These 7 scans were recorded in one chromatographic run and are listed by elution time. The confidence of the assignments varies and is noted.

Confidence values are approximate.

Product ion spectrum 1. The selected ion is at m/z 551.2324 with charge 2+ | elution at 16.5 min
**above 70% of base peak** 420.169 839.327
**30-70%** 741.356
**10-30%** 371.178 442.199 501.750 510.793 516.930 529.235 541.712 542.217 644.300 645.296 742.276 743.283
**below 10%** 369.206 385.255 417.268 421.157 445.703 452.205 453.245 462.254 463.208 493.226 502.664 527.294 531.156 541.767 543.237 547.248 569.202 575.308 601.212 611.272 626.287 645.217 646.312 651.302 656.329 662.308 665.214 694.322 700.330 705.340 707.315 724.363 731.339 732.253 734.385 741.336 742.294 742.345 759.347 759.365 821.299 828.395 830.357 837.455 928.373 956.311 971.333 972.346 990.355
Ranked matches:
* YVPPS(+79.97)STDR, probability 35%
* YVPPSS(+79.97)TDR, probability 30%
* YVPPSST(+79.97)DR, probability 25%
These differ only in where the modification sits.
Source protein: Mucin-1 (MUC1, P15941); Residues: 1218-1226
What each peak is (top candidate): 371.178 -> y_7-H3PO4++; 420.169 -> y_7++; 547.248 -> y_5-H3PO4; 644.300 -> y_6-H3PO4; 645.217 -> y_5; 665.214 -> int. PPS(+79.97)STD; 741.356 -> y_7-H3PO4; 742.276 -> y_6; 839.327 -> y_7

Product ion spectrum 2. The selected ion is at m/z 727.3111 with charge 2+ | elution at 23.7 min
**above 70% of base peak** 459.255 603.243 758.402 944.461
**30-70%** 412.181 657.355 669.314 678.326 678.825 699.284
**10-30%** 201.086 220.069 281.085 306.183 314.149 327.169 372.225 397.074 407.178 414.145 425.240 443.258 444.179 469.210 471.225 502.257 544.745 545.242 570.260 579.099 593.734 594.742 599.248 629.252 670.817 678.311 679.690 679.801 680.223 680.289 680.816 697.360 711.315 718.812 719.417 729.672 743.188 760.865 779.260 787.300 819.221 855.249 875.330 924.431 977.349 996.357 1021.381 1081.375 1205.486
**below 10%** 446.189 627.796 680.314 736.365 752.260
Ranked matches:
* GGDS(+79.97)IGETPTPGASK, probability 90%
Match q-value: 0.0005; Source protein: Splicing factor 3B subunit 1 (SF3B1, O75533); Residues: 319-333
What each peak is: 397.074 -> b_4; 412.181 -> b_5-H3PO4; 459.255 -> y_5; 657.355 -> y_7; 678.326 -> parent-H3PO4++; 678.825 -> parent-H3PO4++ isotope; 758.402 -> y_8; 779.260 -> b_8-H2O; 944.461 -> y_10

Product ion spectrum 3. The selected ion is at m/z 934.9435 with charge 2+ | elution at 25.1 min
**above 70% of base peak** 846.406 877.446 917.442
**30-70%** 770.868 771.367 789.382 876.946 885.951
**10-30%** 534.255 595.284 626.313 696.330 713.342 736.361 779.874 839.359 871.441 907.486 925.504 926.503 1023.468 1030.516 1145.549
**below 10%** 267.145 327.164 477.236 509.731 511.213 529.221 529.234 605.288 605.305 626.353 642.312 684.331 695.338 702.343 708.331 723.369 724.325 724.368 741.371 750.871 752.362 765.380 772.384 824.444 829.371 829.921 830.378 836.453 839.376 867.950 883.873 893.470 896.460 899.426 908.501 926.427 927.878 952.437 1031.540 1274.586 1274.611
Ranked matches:
* LVSS(+79.97)KEDLAGPSAGSGSAR, probability 90%
* LVS(+79.97)SKEDLAGPSAGSGSAR, probability 10%
These differ only in where the modification sits.
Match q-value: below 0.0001; Source protein: Ras-specific guanine nucleotide-releasing factor RalGPS1 (RALGPS1, Q5JS13); Residues: 295-313
What each peak is (top candidate): 477.236 -> y_5; 534.255 -> y_6; 595.284 -> b_5; 605.305 -> y_7; 626.353 -> b_6-H3PO4; 696.330 -> a_6; 724.325 -> b_6; 736.361 -> y_16-H3PO4++; 741.371 -> b_7-H3PO4; 771.367 -> y_9-H2O; 779.874 -> y_17-H3PO4++; 789.382 -> y_9; 829.371 -> y_10-NH3; 830.378 -> y_10-NH3 isotope; 839.359 -> b_7; 839.376 -> b_18-NH3++; 846.406 -> y_10; 885.951 -> parent-H3PO4++; 899.426 -> y_11-H2O; 917.442 -> y_11; 925.504 -> b_9-H3PO4; 926.427 -> parent-NH3++; 952.437 -> b_8; 1023.468 -> b_9; 1030.516 -> y_12; 1145.549 -> y_13; 1274.586 -> y_14

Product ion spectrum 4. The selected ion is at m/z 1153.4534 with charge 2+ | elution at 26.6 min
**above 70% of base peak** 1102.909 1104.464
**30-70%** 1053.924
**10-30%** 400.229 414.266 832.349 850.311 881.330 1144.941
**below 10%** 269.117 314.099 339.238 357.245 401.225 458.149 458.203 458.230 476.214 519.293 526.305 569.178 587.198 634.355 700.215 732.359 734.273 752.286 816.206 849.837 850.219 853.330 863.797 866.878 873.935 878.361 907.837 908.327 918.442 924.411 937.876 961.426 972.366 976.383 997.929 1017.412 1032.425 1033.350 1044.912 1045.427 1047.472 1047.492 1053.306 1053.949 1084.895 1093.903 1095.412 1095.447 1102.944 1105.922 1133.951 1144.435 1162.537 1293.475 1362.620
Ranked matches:
* S(+79.97)GSEDEMKEADESTGSGDGPIK, probability 80%
* SGS(+79.97)EDEMKEADESTGSGDGPIK, probability 5%
These differ only in where the modification sits.
Source protein: Calmegin (CLGN, O14967); Residues: 579-600
What each peak is (top candidate): 339.238 -> y_3-H2O; 357.245 -> y_3; 414.266 -> y_4; 458.149 -> b_5-H3PO4; 587.198 -> b_6-H3PO4; 816.206 -> b_7; 866.878 -> y_17-H2O++; 918.442 -> y_10; 924.411 -> y_18-H2O++; 997.929 -> y_19++; 1032.425 -> y_20-H2O++; 1047.492 -> y_11; 1104.464 -> parent-H3PO4++; 1144.435 -> parent-H2O++; 1144.941 -> parent-NH3++; 1162.537 -> y_12; 1362.620 -> y_14

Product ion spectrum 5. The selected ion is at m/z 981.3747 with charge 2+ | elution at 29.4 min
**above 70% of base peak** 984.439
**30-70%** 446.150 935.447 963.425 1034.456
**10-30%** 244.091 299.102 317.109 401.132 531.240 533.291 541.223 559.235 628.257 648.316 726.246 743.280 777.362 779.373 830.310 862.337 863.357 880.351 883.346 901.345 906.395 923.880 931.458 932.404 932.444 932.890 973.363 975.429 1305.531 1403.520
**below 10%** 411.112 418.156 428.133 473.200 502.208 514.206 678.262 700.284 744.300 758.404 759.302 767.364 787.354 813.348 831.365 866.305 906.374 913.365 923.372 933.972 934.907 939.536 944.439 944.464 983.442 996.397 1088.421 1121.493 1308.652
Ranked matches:
* DSNELS(+79.97)DSAGEEDSADLK, probability 98%
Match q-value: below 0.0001; Source protein: ATPase MORC2 (MORC2, Q9Y6X9); Residues: 772-789
What each peak is: 244.091 -> int. NE; 299.102 -> b_3-H2O; 317.109 -> b_3; 418.156 -> a_4; 428.133 -> b_4-H2O; 446.150 -> b_4; 531.240 -> a_5; 533.291 -> y_5; 541.223 -> b_5-H2O; 559.235 -> b_5; 628.257 -> b_6-H3PO4; 648.316 -> y_6; 726.246 -> b_6; 743.280 -> b_7-H3PO4; 777.362 -> y_7; 830.310 -> b_8-H3PO4; 831.365 -> y_16-H3PO4++; 880.351 -> y_16++; 901.345 -> b_9-H3PO4; 906.395 -> y_8; 923.880 -> y_17++; 932.404 -> parent-H3PO4++; 963.425 -> y_9; 1034.456 -> y_10; 1121.493 -> y_11; 1305.531 -> y_13-H3PO4; 1403.520 -> y_13

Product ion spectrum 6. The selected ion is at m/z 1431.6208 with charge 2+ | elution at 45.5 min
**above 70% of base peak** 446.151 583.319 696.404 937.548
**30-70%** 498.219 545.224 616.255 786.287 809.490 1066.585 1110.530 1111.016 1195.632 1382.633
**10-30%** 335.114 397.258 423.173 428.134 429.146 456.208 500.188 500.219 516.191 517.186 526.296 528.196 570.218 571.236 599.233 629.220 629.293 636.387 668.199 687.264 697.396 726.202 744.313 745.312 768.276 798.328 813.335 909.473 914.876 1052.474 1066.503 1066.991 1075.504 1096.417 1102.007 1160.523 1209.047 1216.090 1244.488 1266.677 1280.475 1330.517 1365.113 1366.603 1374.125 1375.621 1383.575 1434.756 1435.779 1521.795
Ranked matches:
* DSDQVAQS(+79.97)DGEESPAAEEQLLGEHIK, probability 85%
* DSDQVAQSDGEES(+79.97)PAAEEQLLGEHIK, probability 15%
These differ only in where the modification sits.
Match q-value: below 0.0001; Source protein: Protein transport protein Sec31A (SEC31A, O94979); Residues: 520-545
What each peak is (top candidate): 397.258 -> y_3; 428.134 -> b_4-H2O; 446.151 -> b_4; 498.219 -> int. PAAEE; 526.296 -> y_4; 528.196 -> b_5-NH3; 545.224 -> b_5; 583.319 -> y_5; 599.233 -> b_6-NH3; 616.255 -> b_6; 696.404 -> y_6; 744.313 -> b_7; 809.490 -> y_7; 813.335 -> b_8-H3PO4; 937.548 -> y_8; 1066.585 -> y_9; 1110.530 -> y_21-H3PO4++; 1195.632 -> y_10; 1209.047 -> y_22++; 1266.677 -> y_11; 1330.517 -> b_13-H3PO4; 1365.113 -> y_25-H2O++; 1374.125 -> y_25++; 1382.633 -> parent-H3PO4++; 1434.756 -> y_13; 1521.795 -> y_14

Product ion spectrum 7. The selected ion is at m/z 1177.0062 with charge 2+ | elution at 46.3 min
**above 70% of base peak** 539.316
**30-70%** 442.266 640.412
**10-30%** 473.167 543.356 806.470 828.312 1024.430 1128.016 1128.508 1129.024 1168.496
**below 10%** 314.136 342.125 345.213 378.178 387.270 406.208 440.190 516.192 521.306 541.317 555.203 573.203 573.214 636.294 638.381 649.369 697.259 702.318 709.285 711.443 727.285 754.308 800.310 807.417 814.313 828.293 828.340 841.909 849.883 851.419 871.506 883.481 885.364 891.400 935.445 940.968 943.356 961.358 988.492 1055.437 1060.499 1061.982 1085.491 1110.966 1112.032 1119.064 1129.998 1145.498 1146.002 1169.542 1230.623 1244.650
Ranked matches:
* SPSDEGPGSM(+15.99)GDDGQLS(+79.97)PGVLVR, probability 90%
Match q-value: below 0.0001; Source protein: Mitogen-activated protein kinase kinase kinase kinase 1 (MAP4K1, Q92918); Residues: 405-427
What each peak is: 387.270 -> y_3; 516.192 -> b_5; 543.356 -> y_5; 555.203 -> b_6-H2O; 573.214 -> b_6; 640.412 -> y_6; 709.285 -> b_8-H2O; 727.285 -> b_8; 807.417 -> y_7; 814.313 -> b_9; 841.909 -> y_17-H3PO4++; 943.356 -> b_10-H2O; 961.358 -> b_10; 1128.016 -> parent-H3PO4++; 1128.508 -> parent-H3PO4++ isotope; 1168.496 -> parent-NH3++

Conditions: Biological source: Homo sapiens. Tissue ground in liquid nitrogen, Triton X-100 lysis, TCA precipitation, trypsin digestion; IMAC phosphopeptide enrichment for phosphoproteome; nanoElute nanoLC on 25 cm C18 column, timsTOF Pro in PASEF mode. Protein cleavage by trypsin.